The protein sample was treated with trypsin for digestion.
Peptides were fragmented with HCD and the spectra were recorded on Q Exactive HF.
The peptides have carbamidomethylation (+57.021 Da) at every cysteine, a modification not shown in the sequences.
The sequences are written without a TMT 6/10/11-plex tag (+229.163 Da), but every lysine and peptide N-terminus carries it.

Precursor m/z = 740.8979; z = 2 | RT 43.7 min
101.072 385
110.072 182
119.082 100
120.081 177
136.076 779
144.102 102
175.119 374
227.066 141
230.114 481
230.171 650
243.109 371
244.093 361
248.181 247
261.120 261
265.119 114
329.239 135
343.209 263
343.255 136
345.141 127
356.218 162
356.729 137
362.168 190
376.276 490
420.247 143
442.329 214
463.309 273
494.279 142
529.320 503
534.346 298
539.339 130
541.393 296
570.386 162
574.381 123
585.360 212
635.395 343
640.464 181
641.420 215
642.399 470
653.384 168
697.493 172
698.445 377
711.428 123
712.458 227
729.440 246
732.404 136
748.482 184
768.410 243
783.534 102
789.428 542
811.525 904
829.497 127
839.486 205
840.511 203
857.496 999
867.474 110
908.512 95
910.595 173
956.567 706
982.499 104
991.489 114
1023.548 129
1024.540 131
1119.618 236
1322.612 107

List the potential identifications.
IADISQVYTQN
Est. probability: 0.99

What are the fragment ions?
101.072 is Imm-Q; 136.076 is Imm-Y; 230.171 is intact tag; 243.109 is y2-H2O; 244.093 is y2-NH3; 261.120 is y2; 343.255 is b1; 345.141 is y3-NH3; 362.168 is y3; 529.320 is b3; 642.399 is b4; 711.428 is b5-H2O; 729.440 is b5; 829.497 is a6; 839.486 is b6-H2O; 857.496 is b6; 956.567 is b7; 1119.618 is b8

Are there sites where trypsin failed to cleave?
Missed cleavages: none.